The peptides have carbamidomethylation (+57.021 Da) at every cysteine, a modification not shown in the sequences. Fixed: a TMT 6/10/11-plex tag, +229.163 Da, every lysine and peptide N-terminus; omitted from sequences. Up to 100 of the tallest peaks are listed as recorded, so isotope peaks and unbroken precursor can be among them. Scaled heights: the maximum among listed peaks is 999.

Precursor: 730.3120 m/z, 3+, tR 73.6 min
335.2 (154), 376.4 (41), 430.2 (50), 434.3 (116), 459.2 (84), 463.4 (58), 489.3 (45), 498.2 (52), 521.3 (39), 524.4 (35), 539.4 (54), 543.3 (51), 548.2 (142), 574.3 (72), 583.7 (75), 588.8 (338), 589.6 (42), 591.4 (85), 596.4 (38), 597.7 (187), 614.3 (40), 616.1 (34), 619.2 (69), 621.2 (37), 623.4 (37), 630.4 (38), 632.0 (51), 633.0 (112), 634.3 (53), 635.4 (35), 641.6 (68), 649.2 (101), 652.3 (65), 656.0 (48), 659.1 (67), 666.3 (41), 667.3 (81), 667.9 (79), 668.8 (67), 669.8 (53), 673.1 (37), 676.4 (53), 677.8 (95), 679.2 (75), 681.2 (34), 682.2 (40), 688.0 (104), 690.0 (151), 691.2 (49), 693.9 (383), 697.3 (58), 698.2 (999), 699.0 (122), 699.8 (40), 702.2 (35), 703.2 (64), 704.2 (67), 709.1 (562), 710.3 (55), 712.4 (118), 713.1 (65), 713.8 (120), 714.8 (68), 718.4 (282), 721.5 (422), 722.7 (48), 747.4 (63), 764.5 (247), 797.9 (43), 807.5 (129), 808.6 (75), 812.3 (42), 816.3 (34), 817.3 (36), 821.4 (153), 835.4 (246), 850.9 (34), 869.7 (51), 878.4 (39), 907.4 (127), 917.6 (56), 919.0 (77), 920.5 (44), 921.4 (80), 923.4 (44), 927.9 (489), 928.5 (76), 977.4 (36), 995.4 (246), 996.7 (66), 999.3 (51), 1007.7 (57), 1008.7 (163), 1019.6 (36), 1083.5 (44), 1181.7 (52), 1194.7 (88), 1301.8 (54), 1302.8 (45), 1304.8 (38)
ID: ACGTAGCTWCADTNVCR - 99%
Modifications: only the fixed ones
Monoisotopic mass: 2187.9121 Da
Mass error: +0.9 ppm
Cleavages seen: 10 of 16
Protein's organism: Paratrimastix pyriformis
Measured neutral mass: 2187.914 Da
Termini: one end was not made by the enzyme
Residues the ladder does not order: A1-T4, A5-G6, T8-W9, C16-R17
Assigned peaks: 335.2 = y2 | 434.3 = y3 | 548.2 = y4 | 588.8 = b9-H2O++ | 591.4 = y9++ or a4 | 597.7 = b9++ | 619.2 = b4 | 649.2 = y5 | 677.8 = b10++ | 721.5 = y11++ | 764.5 = y6 | 821.4 = b13++ | 835.4 = y7 | 907.4 = b7 | 927.9 = b15++ | 995.4 = y8 | 1194.7 = b9

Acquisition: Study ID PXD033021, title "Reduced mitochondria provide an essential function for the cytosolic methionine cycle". The sample derives from Paratrimastix pyriformis. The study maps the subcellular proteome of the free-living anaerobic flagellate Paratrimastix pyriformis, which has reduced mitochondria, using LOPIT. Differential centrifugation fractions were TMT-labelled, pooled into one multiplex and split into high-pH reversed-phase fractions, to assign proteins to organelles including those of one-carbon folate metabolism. Sample details: material: cells; tmt channels: differential centrifugation subcellular fractions (LOPIT). The sample was digested using trypsin. For these measurements the instrument was Orbitrap Fusion and fragmentation was done by CID. Low-resolution MS/MS; allow 0.5 m/z on fragment masses.